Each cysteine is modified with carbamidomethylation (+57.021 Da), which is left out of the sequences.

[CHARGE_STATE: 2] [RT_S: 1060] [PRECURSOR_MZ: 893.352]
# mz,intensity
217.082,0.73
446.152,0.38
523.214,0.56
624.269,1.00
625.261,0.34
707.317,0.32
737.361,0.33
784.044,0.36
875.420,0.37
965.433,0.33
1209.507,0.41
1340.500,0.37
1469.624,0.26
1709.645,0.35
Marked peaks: [(523.214, "y4+"), (624.269, "y5+ +T"), (737.361, "y6+ +I"), (965.433, "y8+ +NN"), (1209.507, "y10+ +DE"), (217.082, "b2+ +SE"), (446.152, "b4+ +ND")]
Potential peptides:
- SENDMDENNITSCEK | 99%
PTMs: only the fixed ones
Molecular formula: C67H108N20O33S2
Calculated mass: 1784.6829 Da
Share of listed intensity explained: 61%
Bond coverage: 7 of 14
Measured neutral mass: 1784.689 Da

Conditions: Proteolysis: trypsin. Fragmented using HCD.